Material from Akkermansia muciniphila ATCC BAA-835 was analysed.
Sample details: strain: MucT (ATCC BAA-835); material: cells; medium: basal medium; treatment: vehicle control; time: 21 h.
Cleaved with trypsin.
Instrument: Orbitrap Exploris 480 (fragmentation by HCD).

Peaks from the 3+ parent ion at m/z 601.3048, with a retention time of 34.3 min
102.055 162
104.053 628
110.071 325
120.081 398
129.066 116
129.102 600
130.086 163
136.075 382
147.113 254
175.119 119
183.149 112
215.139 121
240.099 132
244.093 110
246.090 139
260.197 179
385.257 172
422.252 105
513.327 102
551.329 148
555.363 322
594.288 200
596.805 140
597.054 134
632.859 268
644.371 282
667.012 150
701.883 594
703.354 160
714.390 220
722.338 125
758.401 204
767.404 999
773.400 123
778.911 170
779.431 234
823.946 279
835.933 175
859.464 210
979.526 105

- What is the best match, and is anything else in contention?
  MNEYYAQMREIILK (confidence 0.99)

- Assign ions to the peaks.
  102.06 Imm-E | 104.05 Imm-M | 129.10 y1-H2O | 130.09 y1-NH3 | 136.08 Imm-Y | 147.11 y1 | 246.09 b2 | 260.20 y2 | 551.33 y9(2+) | 632.86 y10(2+) | 714.39 y11(2+) | 778.91 y12(2+) | 835.93 y13(2+)

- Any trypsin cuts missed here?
  Missed cleavage count: 1; located after R9.

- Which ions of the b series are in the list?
  b2.

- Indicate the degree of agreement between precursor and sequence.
  Against the calculated m/z of 601.3040, the error is +1.3 ppm.

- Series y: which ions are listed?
  y1, y2, y9, y10, y11, y12 and y13.